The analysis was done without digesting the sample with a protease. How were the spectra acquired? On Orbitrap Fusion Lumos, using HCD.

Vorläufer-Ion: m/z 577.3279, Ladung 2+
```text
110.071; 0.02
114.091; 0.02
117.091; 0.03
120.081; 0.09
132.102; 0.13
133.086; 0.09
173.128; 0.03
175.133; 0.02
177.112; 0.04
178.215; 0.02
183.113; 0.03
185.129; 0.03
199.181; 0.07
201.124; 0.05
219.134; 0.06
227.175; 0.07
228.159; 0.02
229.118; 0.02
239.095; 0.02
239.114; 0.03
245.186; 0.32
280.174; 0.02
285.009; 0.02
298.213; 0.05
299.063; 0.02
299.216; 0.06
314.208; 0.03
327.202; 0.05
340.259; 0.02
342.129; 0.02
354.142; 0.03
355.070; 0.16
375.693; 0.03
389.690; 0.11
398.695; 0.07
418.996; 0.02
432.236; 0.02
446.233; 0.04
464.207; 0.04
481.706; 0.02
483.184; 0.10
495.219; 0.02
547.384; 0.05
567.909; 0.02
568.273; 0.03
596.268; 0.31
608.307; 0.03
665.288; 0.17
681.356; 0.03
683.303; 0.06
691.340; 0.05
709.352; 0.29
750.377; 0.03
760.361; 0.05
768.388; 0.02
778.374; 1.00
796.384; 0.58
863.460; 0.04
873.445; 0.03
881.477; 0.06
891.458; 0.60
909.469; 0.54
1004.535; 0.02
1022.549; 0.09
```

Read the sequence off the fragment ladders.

Converting the precursor at m/z 577.3279 (2+) to neutral mass gives 1152.641 Da.

b fragments, read from the N-terminus, starting with one proton (1.007):
b2 239.114: +238.107 = a gap (could be H + T, in either order)
b3 354.142: +115.028 = D
b4 483.184: +129.042 = E
b5 596.268: +113.084 = L/I
b6 709.352: +113.084 = L/I
b7 796.384: +87.032 = S
b8 909.469: +113.085 = L/I
b9 1022.549: +113.080 = L/I
Beyond the last b ion, up to the whole peptide (MH+, less water): 113.09 = L/I

Together the steps give {238.107}DELLSLLL, with each open stretch written as its mass. L = Leu or Ile.

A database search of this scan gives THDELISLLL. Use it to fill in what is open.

238.107: TH, 238.107 by calculation
Whole peptide: calculated 1152.639 Da, measured 1152.641.

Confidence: high, 99%
Ions assigned: 132.102 y1 +L | 245.186 y2 +L | 239.114 b2 +TH | 354.142 b3 +D | 483.184 b4 +E | 596.268 b5 +L | 709.352 b6 +I | 796.384 b7 +S | 398.695 b7^2 | 909.469 b8 +L | 1022.549 b9 +L | 114.091 y1-H2O | 227.175 y2-H2O | 340.259 y3-H2O | 691.340 b6-H2O | 778.374 b7-H2O | 389.690 b7-H2O^2 | 891.458 b8-H2O | 446.233 b8-H2O^2 | 1004.535 b9-H2O | 568.273 a5 | 681.356 a6 | 768.388 a7 | 881.477 a8 | 173.128 int(IS-CO) | 183.113 int(IS-H2O) | 201.124 int(IS) | 314.208 int(LIS) | 495.219 int(HDEL) | 110.071 immonium H